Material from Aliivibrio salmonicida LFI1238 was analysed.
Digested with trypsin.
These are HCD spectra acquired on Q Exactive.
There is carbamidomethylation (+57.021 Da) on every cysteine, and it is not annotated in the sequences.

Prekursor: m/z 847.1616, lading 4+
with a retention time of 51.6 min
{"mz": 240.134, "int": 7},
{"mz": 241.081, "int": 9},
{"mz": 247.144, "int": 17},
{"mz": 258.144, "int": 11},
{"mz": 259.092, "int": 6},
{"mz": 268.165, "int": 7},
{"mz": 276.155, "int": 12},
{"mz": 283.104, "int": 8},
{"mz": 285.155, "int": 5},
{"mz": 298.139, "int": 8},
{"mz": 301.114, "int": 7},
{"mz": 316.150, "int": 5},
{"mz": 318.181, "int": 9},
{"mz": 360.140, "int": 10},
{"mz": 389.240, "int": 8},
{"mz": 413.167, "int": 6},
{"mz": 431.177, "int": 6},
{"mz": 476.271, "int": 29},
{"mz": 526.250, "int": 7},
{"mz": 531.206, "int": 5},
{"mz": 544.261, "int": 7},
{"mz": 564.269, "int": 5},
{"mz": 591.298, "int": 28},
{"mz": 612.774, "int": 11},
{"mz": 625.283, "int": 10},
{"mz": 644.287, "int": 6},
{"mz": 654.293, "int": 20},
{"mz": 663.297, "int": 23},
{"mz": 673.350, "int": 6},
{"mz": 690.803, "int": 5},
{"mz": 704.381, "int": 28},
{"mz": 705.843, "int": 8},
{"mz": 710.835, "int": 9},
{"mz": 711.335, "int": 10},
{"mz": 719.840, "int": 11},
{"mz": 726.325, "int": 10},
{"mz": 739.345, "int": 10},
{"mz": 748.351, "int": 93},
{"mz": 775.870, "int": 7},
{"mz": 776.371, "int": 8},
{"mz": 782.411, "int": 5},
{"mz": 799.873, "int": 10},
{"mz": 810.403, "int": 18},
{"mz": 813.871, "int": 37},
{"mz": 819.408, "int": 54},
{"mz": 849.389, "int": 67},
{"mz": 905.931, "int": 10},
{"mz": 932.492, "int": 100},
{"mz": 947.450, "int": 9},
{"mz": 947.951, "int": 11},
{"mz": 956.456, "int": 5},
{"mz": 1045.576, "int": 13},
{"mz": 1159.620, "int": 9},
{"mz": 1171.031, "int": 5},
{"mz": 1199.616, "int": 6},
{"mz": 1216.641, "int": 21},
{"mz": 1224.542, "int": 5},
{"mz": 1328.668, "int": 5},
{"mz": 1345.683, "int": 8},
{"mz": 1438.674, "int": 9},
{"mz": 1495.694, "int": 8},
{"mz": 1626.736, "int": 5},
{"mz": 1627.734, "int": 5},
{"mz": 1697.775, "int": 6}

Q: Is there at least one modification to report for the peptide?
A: No modifications to list.

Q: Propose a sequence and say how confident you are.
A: FVAAFHHPSDDTIGMAITEEGNILDIDSLEK, secure

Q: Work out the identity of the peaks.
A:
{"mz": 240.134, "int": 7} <?>,
{"mz": 241.081, "int": 9} <internal EE-H2O>,
{"mz": 247.144, "int": 17} <b2>,
{"mz": 258.144, "int": 11} <y2-H2O>,
{"mz": 259.092, "int": 6} <internal EE>,
{"mz": 268.165, "int": 7} <?>,
{"mz": 276.155, "int": 12} <y2>,
{"mz": 283.104, "int": 8} <internal EGN-H2O>,
{"mz": 285.155, "int": 5} <internal GNI>,
{"mz": 298.139, "int": 8} <internal IDS-H2O>,
{"mz": 301.114, "int": 7} <internal EGN>,
{"mz": 316.150, "int": 5} <internal IDS>,
{"mz": 318.181, "int": 9} <b3>,
{"mz": 360.140, "int": 10} <internal TEE>,
{"mz": 389.240, "int": 8} <y3>,
{"mz": 413.167, "int": 6} <?>,
{"mz": 431.177, "int": 6} <internal DIDS>,
{"mz": 476.271, "int": 29} <y4>,
{"mz": 526.250, "int": 7} <?>,
{"mz": 531.206, "int": 5} <?>,
{"mz": 544.261, "int": 7} <?>,
{"mz": 564.269, "int": 5} <?>,
{"mz": 591.298, "int": 28} <y5>,
{"mz": 612.774, "int": 11} <b11++>,
{"mz": 625.283, "int": 10} <?>,
{"mz": 644.287, "int": 6} <?>,
{"mz": 654.293, "int": 20} <b12-H2O++>,
{"mz": 663.297, "int": 23} <b12++>,
{"mz": 673.350, "int": 6} <b6>,
{"mz": 690.803, "int": 5} <?>,
{"mz": 704.381, "int": 28} <y6>,
{"mz": 705.843, "int": 8} <?>,
{"mz": 710.835, "int": 9} <b13-H2O++>,
{"mz": 711.335, "int": 10} <b13-H2O++ 13C>,
{"mz": 719.840, "int": 11} <b13++>,
{"mz": 726.325, "int": 10} <?>,
{"mz": 739.345, "int": 10} <b14-H2O++>,
{"mz": 748.351, "int": 93} <b14++>,
{"mz": 775.870, "int": 7} <?>,
{"mz": 776.371, "int": 8} <?>,
{"mz": 782.411, "int": 5} <a7>,
{"mz": 799.873, "int": 10} <?>,
{"mz": 810.403, "int": 18} <b7>,
{"mz": 813.871, "int": 37} <b15++>,
{"mz": 819.408, "int": 54} <y7>,
{"mz": 849.389, "int": 67} <b16++>,
{"mz": 905.931, "int": 10} <b17++>,
{"mz": 932.492, "int": 100} <y8>,
{"mz": 947.450, "int": 9} <b18-H2O++>,
{"mz": 947.951, "int": 11} <b18-H2O++ 13C>,
{"mz": 956.456, "int": 5} <b18++>,
{"mz": 1045.576, "int": 13} <y9>,
{"mz": 1159.620, "int": 9} <y10>,
{"mz": 1171.031, "int": 5} <b22++>,
{"mz": 1199.616, "int": 6} <y11-NH3>,
{"mz": 1216.641, "int": 21} <y11>,
{"mz": 1224.542, "int": 5} <b11>,
{"mz": 1328.668, "int": 5} <y12-NH3>,
{"mz": 1345.683, "int": 8} <y12>,
{"mz": 1438.674, "int": 9} <b13>,
{"mz": 1495.694, "int": 8} <b14>,
{"mz": 1626.736, "int": 5} <b15>,
{"mz": 1627.734, "int": 5} <b15 13C>,
{"mz": 1697.775, "int": 6} <b16>